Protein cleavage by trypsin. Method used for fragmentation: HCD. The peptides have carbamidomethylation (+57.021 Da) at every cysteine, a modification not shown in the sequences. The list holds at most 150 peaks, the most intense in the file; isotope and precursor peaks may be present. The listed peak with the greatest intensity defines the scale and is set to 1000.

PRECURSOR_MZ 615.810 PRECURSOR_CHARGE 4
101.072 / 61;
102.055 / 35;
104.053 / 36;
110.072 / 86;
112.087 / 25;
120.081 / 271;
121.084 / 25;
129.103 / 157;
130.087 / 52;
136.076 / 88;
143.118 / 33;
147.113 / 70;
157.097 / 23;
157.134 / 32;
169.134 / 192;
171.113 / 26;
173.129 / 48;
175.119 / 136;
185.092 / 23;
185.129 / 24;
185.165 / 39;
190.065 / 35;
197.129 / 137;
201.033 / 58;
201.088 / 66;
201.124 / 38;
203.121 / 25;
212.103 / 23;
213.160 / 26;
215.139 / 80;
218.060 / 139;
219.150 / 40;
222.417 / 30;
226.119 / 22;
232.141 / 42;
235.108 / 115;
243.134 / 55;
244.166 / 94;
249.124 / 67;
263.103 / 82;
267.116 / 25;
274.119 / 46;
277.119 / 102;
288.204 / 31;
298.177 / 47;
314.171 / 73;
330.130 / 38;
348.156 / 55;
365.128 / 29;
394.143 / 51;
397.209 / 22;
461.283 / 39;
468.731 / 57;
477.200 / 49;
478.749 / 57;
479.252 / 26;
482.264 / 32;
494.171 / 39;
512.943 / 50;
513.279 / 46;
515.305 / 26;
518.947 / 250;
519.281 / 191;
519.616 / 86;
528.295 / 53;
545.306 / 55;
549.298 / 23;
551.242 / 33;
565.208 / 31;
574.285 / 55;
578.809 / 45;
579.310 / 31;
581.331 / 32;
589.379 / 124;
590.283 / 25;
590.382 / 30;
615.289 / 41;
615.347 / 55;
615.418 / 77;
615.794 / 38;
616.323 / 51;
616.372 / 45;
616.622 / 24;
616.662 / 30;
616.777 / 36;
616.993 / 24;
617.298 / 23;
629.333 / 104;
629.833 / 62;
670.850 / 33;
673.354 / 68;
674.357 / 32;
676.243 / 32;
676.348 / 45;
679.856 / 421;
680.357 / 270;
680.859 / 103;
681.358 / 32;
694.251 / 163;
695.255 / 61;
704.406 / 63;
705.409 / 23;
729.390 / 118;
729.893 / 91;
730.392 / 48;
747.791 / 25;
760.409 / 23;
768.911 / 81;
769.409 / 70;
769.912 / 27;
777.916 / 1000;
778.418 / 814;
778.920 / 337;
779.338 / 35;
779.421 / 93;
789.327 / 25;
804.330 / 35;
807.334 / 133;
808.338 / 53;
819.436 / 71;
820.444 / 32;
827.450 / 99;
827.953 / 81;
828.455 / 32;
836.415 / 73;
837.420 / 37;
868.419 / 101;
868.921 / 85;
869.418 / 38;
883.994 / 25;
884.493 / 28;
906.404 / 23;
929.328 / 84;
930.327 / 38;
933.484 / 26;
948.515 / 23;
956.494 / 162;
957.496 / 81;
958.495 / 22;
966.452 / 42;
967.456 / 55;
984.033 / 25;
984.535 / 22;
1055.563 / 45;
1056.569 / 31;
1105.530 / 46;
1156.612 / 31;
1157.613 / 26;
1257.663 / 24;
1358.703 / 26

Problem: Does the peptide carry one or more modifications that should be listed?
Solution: Yes. The peptide carries the following: deamidation on Q4.

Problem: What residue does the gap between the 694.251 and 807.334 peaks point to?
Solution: Measured gap 113.083 versus residue mass 113.084: a match to leucine or isoleucine (L/I).

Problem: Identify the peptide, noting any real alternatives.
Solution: GCFQ(deam)AEIVPVTTTVHDDKGTKR
Certainty: confident

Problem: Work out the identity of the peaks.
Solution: E immonium at 102.06 | H immonium at 110.07 | R-NH3 immonium at 112.09 | F immonium at 120.08 | F immonium M+1 at 121.08 | VT-CO internal at 173.13 | y1 at 175.12 | IV-CO internal at 185.17 | a2 at 190.07 | y5 3+ at 197.13 | Q(deam)A internal at 201.09 | VT internal at 201.12 | IV internal at 213.16 | EI-CO internal at 215.14 | b2 at 218.06 | EI internal at 243.13 | FQ(deam)-CO internal at 249.12 | FQ(deam) internal at 277.12 | PVT internal at 298.18 | AEI internal at 314.17 | Q(deam)AE internal at 330.13 | FQ(deam)A internal at 348.16 | b3 at 365.13 | y4 at 461.28 | FQ(deam)AE internal at 477.20 | y8 2+ at 478.75 | y8 2+ M+1 at 479.25 | b4 at 494.17 | y14 3+ at 518.95 | y14 3+ M+1 at 519.28 | y14 3+ M+2 at 519.62 | b5 at 565.21 | y10 2+ at 578.81 | y10 2+ M+1 at 579.31 | y5 at 589.38 | y5 M+1 at 590.38 | y11 2+ at 629.33 | y11 2+ M+1 at 629.83 | y12-H2O 2+ at 670.85 | b6-H2O at 676.24 | y12 2+ at 679.86 | y12 2+ M+1 at 680.36 | y12 2+ M+2 at 680.86 | y12 2+ M+3 at 681.36 | b6 at 694.25 | b6 M+1 at 695.26 | y6 at 704.41 | y6 M+1 at 705.41 | y13 2+ at 729.39 | y13 2+ M+1 at 729.89 | y13 2+ M+2 at 730.39 | y14-H2O 2+ at 768.91 | y14-H2O 2+ M+1 at 769.41 | y14-H2O 2+ M+2 at 769.91 | y14 2+ at 777.92 | y14 2+ M+1 at 778.42 | y14 2+ M+2 at 778.92 | a7 at 779.34 | y14 2+ M+3 at 779.42 | b7-H2O at 789.33 | b7 at 807.33 | b7 M+1 at 808.34 | y7 at 819.44 | y7 M+1 at 820.44 | y15 2+ at 827.45 | y15 2+ M+1 at 827.95 | y15 2+ M+2 at 828.46 | y16 2+ at 883.99 | y16 2+ M+1 at 884.49 | b8 at 906.40 | y17 2+ at 948.52 | y8 at 956.49 | y8 M+1 at 957.50 | y8 M+2 at 958.50 | y18 2+ at 984.03 | y18 2+ M+1 at 984.54 | y9 at 1055.56 | y9 M+1 at 1056.57 | y10 at 1156.61 | y10 M+1 at 1157.61 | y11 at 1257.66 | y12 at 1358.70

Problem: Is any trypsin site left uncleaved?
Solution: 2 (after K18 and K21).

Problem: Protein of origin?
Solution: 3-ketoacyl-CoA thiolase, peroxisomal (ACAA1, P09110), residues 217 to 238.

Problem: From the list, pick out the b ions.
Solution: b2, b3, b4, b5, b6, b7 and b8.

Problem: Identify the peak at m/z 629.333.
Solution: Peak at m/z 629.333, assigned y11 2+: the last 11 residues (TTVHDDKGTKR), charge 2+.